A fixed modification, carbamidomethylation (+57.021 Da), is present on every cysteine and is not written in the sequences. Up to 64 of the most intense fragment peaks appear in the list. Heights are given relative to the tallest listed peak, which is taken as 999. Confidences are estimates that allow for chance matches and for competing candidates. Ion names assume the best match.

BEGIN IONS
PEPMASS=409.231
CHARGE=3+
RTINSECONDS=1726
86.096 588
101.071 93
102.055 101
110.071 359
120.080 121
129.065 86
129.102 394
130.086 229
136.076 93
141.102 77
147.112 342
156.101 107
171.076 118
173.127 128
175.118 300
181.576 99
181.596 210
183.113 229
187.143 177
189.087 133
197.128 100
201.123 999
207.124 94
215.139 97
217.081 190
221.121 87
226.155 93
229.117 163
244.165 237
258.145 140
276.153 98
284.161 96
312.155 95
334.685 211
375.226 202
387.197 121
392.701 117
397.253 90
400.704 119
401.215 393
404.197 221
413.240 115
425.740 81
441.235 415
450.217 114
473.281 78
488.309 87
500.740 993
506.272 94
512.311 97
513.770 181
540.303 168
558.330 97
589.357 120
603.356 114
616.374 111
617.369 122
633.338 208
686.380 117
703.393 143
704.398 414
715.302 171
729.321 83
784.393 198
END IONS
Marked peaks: Imm-L/I = 86.096, b3 = 441.235, y1-18 = 129.102, Imm-H = 110.071, y1 = 147.112, y2 = 244.165, y1-17 = 130.086, b5^2+ = 334.685, b4 = 540.303, Imm-F = 120.080, y6 = 686.380, a3 = 413.240, a4 = 512.311, Imm-Q = 101.071, y2-18 = 226.155, b3^2+ = 221.121, b7-18^2+ = 425.740
Call: RFHVQLSNPK
Reliability: high
PTMs: none
Elemental formula: C55H88N18O14
Calculated mass: 1224.6727 Da
Backbone bonds with an ion: 5 of 9
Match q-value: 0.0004
Observed mass: 1224.671 Da

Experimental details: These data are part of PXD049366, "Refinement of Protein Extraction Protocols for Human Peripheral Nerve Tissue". Organism(s): Homo sapiens. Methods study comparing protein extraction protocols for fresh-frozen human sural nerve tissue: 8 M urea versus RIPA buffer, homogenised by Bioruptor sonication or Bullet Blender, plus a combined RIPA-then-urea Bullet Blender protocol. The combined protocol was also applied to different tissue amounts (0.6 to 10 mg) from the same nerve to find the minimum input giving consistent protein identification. Sample details: material: sural nerve tissue, fresh frozen; extract: RIPA buffer, Bullet Blender. Cleavage enzyme: trypsin. Fragmentation by HCD; spectra measured on Orbitrap Eclipse.